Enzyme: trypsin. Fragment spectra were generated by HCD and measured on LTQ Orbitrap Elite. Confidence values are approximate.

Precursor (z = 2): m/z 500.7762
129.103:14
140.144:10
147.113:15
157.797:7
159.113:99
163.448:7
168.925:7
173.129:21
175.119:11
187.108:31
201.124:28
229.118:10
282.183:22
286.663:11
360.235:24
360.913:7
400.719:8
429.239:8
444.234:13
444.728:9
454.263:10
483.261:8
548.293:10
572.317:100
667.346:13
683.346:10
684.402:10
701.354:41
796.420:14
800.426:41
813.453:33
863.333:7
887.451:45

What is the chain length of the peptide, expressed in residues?
Residues: 9.

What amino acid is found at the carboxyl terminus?
Arginine, R.

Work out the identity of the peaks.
{"159.113": "int SV-CO", "173.129": "a2", "175.119": "y1", "187.108": "int SV", "201.124": "b2", "229.118": "int VE", "282.183": "b3-H2O", "286.663": "y5 2+", "360.235": "y3", "400.719": "y7 2+", "429.239": "b4", "444.234": "y8 2+", "572.317": "y5", "683.346": "y6-H2O", "701.354": "y6", "800.426": "y7", "887.451": "y8"}

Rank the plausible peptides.
ISVEPDGKR (very high)